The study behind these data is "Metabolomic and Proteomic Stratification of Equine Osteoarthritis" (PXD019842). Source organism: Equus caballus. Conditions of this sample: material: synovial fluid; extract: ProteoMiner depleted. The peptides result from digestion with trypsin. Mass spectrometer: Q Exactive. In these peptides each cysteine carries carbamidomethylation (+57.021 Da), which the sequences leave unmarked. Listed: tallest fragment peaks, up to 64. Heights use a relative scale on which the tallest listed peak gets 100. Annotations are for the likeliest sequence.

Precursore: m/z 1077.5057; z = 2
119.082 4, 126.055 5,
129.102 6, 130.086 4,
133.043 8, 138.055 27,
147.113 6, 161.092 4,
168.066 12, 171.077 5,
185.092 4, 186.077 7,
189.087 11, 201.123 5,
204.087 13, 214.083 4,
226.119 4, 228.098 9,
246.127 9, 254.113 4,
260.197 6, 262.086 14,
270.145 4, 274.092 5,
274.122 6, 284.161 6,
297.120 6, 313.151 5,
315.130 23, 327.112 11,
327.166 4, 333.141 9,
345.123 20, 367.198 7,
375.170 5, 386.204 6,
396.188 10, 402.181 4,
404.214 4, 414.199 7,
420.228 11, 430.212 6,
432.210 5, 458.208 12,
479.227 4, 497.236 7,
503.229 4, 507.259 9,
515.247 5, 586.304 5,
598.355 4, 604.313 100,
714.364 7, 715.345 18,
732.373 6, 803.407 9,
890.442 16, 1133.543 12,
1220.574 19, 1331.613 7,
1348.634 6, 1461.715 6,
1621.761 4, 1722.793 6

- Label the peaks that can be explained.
  147.113 [y1 +K], 260.197 [y2 +I], 420.228 [y3 +C], 507.259 [y4 +S], 604.313 [y5 +P], 732.373 [y6 +Q], 803.407 [y7 +A], 890.442 [y8 +S], 1133.543 [y10 +GW], 1220.574 [y11 +S], 1348.634 [y12 +Q], 1461.715 [y13 +L], 1621.761 [y14 +C], 1722.793 [y15 +T], 189.087 [b2 +TS], 333.141 [b4 +GS], 432.210 [b5 +V], 129.102 [y1-H2O], 130.086 [y1-NH3], 586.304 [y5-H2O], 714.364 [y6-H2O], 715.345 [y6-NH3], 1331.613 [y12-NH3], 171.077 [b2-H2O], 228.098 [b3-H2O], 315.130 [b4-H2O], 414.199 [b5-H2O], 515.247 [b6-H2O], 161.092 [a2], 404.214 [a5], 185.092 [PS internal], 201.123 [VT internal], 226.119 [QP internal], 246.127 [CL-CO internal], 262.086 [TC internal], 274.122 [CL internal], 313.151 [QPS internal], 327.112 [PSC-H2O internal], 345.123 [PSC internal], 375.170 [TCL internal], 386.204 [LQSG internal], 402.181 [CLQ internal], 458.208 [PSCI internal], 503.229 [TCLQ internal], 133.043 [immonium C(cam)]

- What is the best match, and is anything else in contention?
  TSGSVTCLQSGWSAQPSCIK
ID confidence: high
Lower-ranked matches: none

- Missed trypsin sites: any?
  No.

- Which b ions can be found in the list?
  b2, b4 and b5.